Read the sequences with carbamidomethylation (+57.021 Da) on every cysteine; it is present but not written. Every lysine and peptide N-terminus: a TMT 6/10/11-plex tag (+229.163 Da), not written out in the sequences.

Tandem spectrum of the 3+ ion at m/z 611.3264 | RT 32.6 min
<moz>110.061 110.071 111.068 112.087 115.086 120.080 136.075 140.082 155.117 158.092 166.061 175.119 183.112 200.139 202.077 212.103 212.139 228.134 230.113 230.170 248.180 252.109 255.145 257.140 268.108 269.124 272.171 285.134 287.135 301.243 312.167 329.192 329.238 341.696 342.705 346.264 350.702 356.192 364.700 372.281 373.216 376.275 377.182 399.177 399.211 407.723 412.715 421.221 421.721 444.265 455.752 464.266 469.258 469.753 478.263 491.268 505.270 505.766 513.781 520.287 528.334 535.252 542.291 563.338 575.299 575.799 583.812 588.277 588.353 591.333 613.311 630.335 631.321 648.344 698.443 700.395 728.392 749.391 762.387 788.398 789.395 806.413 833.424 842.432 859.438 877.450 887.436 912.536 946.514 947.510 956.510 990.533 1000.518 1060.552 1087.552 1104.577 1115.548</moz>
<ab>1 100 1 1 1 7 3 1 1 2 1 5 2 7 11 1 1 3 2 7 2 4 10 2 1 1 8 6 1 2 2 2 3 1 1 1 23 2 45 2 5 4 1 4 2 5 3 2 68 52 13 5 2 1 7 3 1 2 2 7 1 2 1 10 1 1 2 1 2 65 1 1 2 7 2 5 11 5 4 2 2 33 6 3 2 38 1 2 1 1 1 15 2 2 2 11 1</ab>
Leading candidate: VDFHNLAGTQFTPR - near certain
Share of listed intensity explained: 82% | Bond coverage: 13 of 13 | Order not fixed by the main ion series: none
Matched peaks:
| m/z | ion |
|---|---|
| 110.071 | immonium H |
| 112.087 | immonium R-NH3 |
| 120.080 | immonium F |
| 158.092 | y1-NH3 |
| 175.119 | y1 |
| 200.139 | internal-NL-CO |
| 212.103 | internal-TQ-H2O |
| 228.134 | internal-NL |
| 230.113 | internal-TQ |
| 230.170 | tag ion |
| 252.109 | internal-HN |
| 255.145 | y2-NH3 |
| 257.140 | internal-FH-CO |
| 269.124 | internal-GTQ-H2O |
| 272.171 | y2 |
| 285.134 | internal-FH |
| 287.135 | internal-GTQ |
| 301.243 | a1 |
| 329.238 | b1 |
| 356.192 | y3-NH3 |
| 364.700 | b4²⁺ |
| 373.216 | y3 |
| 377.182 | internal-TQF |
| 399.177 | internal-FHN |
| 412.715 | b5-H2O²⁺ |
| 421.721 | b5²⁺ |
| 444.265 | b2 |
| 469.258 | b6-H2O²⁺ |
| 469.753 | b6-NH3²⁺ |
| 478.263 | b6²⁺ |
| 505.270 | b7-NH3²⁺ |
| 513.781 | b7²⁺ |
| 520.287 | y4 |
| 542.291 | b8²⁺ |
| 563.338 | a3 |
| 583.812 | b9-H2O²⁺ |
| 591.333 | b3 |
| 630.335 | y5-H2O |
| 631.321 | y5-NH3 |
| 648.344 | y5 |
| 700.395 | a4 |
| 728.392 | b4 |
| 749.391 | y6 |
| 788.398 | y7-H2O |
| 806.413 | y7 |
| 842.432 | b5 |
| 859.438 | y8-H2O |
| 877.450 | y8 |
| 990.533 | y9 |
| 1087.552 | y10-NH3 |
| 1104.577 | y10 |

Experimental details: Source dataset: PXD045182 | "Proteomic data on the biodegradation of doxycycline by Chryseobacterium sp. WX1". Organism: Chryseobacterium sp. P567. Sample conditions: strain: WX1; material: cells; time: 24 h; medium: doxycycline degradation medium. Proteins were cut into peptides with trypsin. Recorded with HCD fragmentation (instrument: Orbitrap Exploris 480).